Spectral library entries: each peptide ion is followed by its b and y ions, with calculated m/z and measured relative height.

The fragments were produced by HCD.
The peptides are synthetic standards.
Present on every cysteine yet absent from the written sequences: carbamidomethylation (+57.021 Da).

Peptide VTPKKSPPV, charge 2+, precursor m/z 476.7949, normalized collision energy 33
    201.1234 = 20 <b2>
    215.1390 = 19 <y2>
    312.1918 = 42 <y3>
    328.2105 = 2 <y6++>
    376.7369 = 100 <y7++>
    399.2238 = 6 <y4>
    418.2554 = 2 <b8++>
    427.2607 = 20 <y8++>
    527.3188 = 10 <y5>
    554.3661 = 1 <b5>
    641.3981 = 2 <b6>
    655.4138 = 13 <y6>
    752.4665 = 45 <y7>
    853.5142 = 2 <y8>

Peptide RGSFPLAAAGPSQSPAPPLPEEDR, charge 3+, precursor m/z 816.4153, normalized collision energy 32
    175.1190 = 6 <y1>
    273.1452 = 1 <b5++>
    290.1459 = 5 <y2>
    301.1619 = 1 <b3>
    323.1456 = 3 <y5++>
    329.6872 = 1 <b6++>
    365.2057 = 6 <b7++>
    379.6876 = 1 <y6++>
    400.7243 = 7 <b8++>
    419.1885 = 3 <y3>
    428.2140 = 4 <y7++>
    436.2429 = 4 <b9++>
    448.2303 = 7 <b4>
    464.7536 = 4 <b10++>
    476.7404 = 100 <y8++>
    512.2589 = 1 <y9++>
    513.2800 = 1 <b11++>
    545.2831 = 1 <b5>
    548.2311 = 1 <y4>
    556.7960 = 1 <b12++>
    560.7853 = 3 <y10++>
    604.3013 = 2 <y11++>
    620.8253 = 1 <b13++>
    645.2839 = 31 <y5>
    658.3671 = 7 <b6>
    664.3413 = 9 <b14++>
    712.8677 = 1 <b15++>
    729.4042 = 13 <b7>
    748.3862 = 1 <b16++>
    758.3679 = 3 <y6>
    760.3730 = 2 <y14++>
    788.8837 = 1 <y15++>
    796.9126 = 1 <b17++>
    800.4413 = 16 <b8>
    855.4207 = 15 <y7>
    871.4785 = 23 <b9>
    901.9810 = 1 <b19++>
    928.4999 = 29 <b10>
    952.4734 = 37 <y8>
    1023.5106 = 5 <y9>
    1112.5847 = 5 <b12>
    1117.5580 = 1 <y22++>
    1120.5634 = 41 <y10>
    1207.5953 = 10 <y11>
    1240.6433 = 5 <b13>
    1327.6753 = 10 <b14>
    1335.6539 = 1 <y12>
    1422.6859 = 1 <y13>
    1424.7281 = 1 <b15>
    1495.7653 = 8 <b16>
    1519.7388 = 1 <y14>
    1576.7601 = 1 <y15>
    1718.8344 = 1 <y17>
    1802.9548 = 1 <b19>

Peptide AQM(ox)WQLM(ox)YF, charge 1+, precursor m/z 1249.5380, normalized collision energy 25
    200.1030 = 10 <b2>
    347.1384 = 55 <b3>
    476.1850 = 14 <y3>
    533.2177 = 29 <b4>
    589.2690 = 12 <y4>
    661.2762 = 63 <b5>
    717.3276 = 22 <y5>
    774.3604 = 100 <b6>
    903.4069 = 36 <y6>
    921.3958 = 88 <b7>
    1050.4424 = 20 <y7>
    1084.4591 = 62 <b8>

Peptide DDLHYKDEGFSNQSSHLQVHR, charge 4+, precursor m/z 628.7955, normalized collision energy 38
    156.5926 = 1 <y2++>
    175.1190 = 100 <y1>
    206.1268 = 1 <y3++>
    231.0612 = 36 <b2>
    270.1561 = 1 <y4++>
    312.1779 = 63 <y2>
    326.6981 = 6 <y5++>
    344.1452 = 3 <b3>
    386.6848 = 2 <b6++>
    395.2275 = 34 <y6++>
    411.2463 = 58 <y3>
    438.7436 = 16 <y7++>
    444.1983 = 12 <b7++>
    481.2041 = 56 <b4>
    508.7196 = 3 <b8++>
    539.3049 = 95 <y4>
    546.2889 = 13 <y9++>
    575.2447 = 1 <b15+++>
    603.3104 = 21 <y10++>
    610.7646 = 3 <b10++>
    623.6381 = 5 <y16+++>
    644.2675 = 22 <b5>
    646.8264 = 48 <y11++>
    652.3889 = 79 <y5>
    654.2806 = 2 <b11++>
    677.9926 = 2 <y17+++>
    720.3605 = 10 <y12++>
    723.6789 = 4 <y18+++>
    748.8713 = 14 <y13++>
    772.3624 = 5 <b6>
    775.3313 = 2 <b13++>
    789.4478 = 30 <y6>
    813.3926 = 4 <y14++>
    870.9061 = 8 <y15++>
    876.4799 = 24 <y7>
    887.3893 = 7 <b7>
    934.9536 = 6 <y16++>
    963.5119 = 29 <y8>
    1073.4534 = 5 <b9>
    1091.5704 = 7 <y9>
    1205.6134 = 2 <y10>
    1220.5219 = 2 <b10>
    1292.6454 = 3 <y11>
    1307.5538 = 2 <b11>

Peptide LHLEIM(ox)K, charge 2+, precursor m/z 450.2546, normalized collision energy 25
    147.1128 = 19 <y1>
    247.1421 = 2 <b4++>
    251.1503 = 74 <b2>
    294.1482 = 8 <y2>
    364.2343 = 11 <b3>
    377.2018 = 2 <b6++>
    393.7126 = 100 <y6++>
    407.2323 = 12 <y3>
    493.2769 = 9 <b4>
    536.2748 = 15 <y4>
    606.3610 = 6 <b5>
    649.3589 = 76 <y5>
    753.3964 = 7 <b6>
    786.4178 = 6 <y6>

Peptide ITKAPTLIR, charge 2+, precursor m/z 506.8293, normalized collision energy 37
    175.1190 = 17 <y1>
    215.1390 = 8 <b2>
    288.2030 = 2 <y2>
    300.1974 = 8 <y5++>
    343.2340 = 2 <b3>
    399.7634 = 7 <y7++>
    401.2871 = 3 <y3>
    414.2711 = 10 <b4>
    450.2873 = 3 <y8++>
    502.3347 = 5 <y4>
    599.3875 = 100 <y5>
    670.4246 = 69 <y6>
    798.5196 = 32 <y7>
    899.5673 = 14 <y8>

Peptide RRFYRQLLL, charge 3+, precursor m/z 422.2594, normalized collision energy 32
    132.1019 = 100 <y1>
    157.1084 = 17 <b2++>
    245.1860 = 16 <y2>
    390.2248 = 44 <b5++>
    454.2541 = 9 <b6++>
    510.7961 = 25 <b7++>
    567.3382 = 11 <b8++>
    952.5615 = 7 <y7>